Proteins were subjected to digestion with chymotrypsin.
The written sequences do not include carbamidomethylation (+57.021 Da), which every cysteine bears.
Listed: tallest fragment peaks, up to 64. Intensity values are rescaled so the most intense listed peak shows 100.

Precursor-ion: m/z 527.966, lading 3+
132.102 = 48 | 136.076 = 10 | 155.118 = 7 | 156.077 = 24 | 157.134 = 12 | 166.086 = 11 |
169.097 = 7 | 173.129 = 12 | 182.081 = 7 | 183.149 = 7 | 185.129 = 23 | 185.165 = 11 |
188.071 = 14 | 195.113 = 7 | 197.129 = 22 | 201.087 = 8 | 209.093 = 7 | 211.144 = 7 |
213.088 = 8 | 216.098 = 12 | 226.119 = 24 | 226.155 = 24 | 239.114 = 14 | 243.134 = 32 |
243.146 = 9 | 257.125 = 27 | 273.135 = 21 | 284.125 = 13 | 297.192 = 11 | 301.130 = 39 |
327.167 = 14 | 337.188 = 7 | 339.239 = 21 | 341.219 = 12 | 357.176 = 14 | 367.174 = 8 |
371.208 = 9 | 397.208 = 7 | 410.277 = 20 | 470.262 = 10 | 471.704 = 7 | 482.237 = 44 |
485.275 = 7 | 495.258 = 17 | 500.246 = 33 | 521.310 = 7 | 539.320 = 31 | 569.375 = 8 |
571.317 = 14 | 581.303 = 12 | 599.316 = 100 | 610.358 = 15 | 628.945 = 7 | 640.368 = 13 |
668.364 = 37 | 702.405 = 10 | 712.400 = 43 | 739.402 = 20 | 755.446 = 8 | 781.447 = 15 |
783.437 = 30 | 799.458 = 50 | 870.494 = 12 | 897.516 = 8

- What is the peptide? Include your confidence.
  NKGAEVIAPKLAEEL - 0.99

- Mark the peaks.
  132.10: y1+; 157.13: internal-IA-CO; 169.10: internal-AP; 185.13: internal-IA; 201.09: internal-AE; 226.12: b2-NH3+; 226.16: internal-PK; 243.13: y2-H2O+; 243.15: b2+; 297.19: internal-APK; 339.24: internal-PKL; 357.18: internal-GAEV; 371.21: b4+; 410.28: internal-IAPK; 482.24: b5-H2O+; 500.25: b5+; 539.32: internal-PKLAE; 571.32: a6+; 581.30: b6-H2O+; 599.32: b6+; 668.36: internal-PKLAEE; 702.41: y6+; 712.40: b7+; 755.45: a8+; 781.45: y7-H2O+; 783.44: b8+; 799.46: y7+; 870.49: y8+